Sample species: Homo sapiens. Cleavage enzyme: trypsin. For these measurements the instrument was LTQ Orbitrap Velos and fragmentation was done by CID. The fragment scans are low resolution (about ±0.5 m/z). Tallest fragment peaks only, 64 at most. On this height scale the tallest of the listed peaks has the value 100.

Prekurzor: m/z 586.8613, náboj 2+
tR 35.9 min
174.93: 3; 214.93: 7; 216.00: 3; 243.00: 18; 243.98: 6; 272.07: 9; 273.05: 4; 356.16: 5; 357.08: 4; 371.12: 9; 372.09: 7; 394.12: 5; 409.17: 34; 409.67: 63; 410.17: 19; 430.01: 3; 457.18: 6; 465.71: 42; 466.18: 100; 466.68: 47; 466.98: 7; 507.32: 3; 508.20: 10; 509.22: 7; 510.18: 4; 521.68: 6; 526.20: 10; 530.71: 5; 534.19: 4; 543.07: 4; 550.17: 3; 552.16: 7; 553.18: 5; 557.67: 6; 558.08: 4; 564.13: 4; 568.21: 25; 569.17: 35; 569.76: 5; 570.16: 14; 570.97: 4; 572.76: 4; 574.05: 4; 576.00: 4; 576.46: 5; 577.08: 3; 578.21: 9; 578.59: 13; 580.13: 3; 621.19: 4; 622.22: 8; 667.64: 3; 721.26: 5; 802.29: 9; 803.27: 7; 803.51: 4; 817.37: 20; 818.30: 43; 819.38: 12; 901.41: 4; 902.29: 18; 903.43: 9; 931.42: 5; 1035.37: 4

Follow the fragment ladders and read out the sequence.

A precursor at m/z 586.8613 with charge 2+ means a neutral mass of 1171.708 Da.

y ions read from the C-terminal end; the starting point is water plus a proton (19.018):
y1 174.93: +155.91 = R
y2 272.07: +97.14 = P
y3 371.12: +99.05 = V
y4 508.20: +137.08 = H
y5 621.19: +112.99 = L/I
y7 817.37: +196.18 = perhaps P + V (order unknown)
Remainder from the last y ion to MH+: 355.35 = residues left unassigned

b-ion series, N-terminus onward, starting at 1.007 (a proton):
b2 243.00: +241.99 = perhaps E + L/I, or K/Q + N (order unknown)
b3 356.16: +113.16 = L/I
b5 552.16: +196.00 = perhaps P + V (order unknown)
b7 802.29: +250.13 = perhaps C + F, or C + M(+15.99), or H + L/I, or S + Y (order unknown)
b8 901.41: +99.12 = V
Beyond the last b ion, up to the whole peptide (MH+, less water): 253.29 = perhaps P + R (order unknown)

Putting the steps together: [241.99]L[196.00]LHVPR. This is not a full sequence. L stands for leucine or isoleucine, which have the same mass.

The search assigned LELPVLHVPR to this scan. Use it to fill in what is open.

LE weighs 242.127, for the gap of 241.99.
PV weighs 196.121, for the gap of 196.00.
Calculated mass 1171.708 Da; observed 1171.708 Da.

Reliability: 99%
Peak assignments:
174.93 → y(1)
214.93 → a(2)
243.00 → b(2)
272.07 → y(2)
356.16 → b(3)
371.12 → y(3)
409.67 → y(7)(2+)
466.18 → y(8)(2+)
508.20 → y(4)
534.19 → b(5)-H2O
552.16 → b(5)
621.19 → y(5)
802.29 → b(7)
817.37 → y(7)
901.41 → b(8)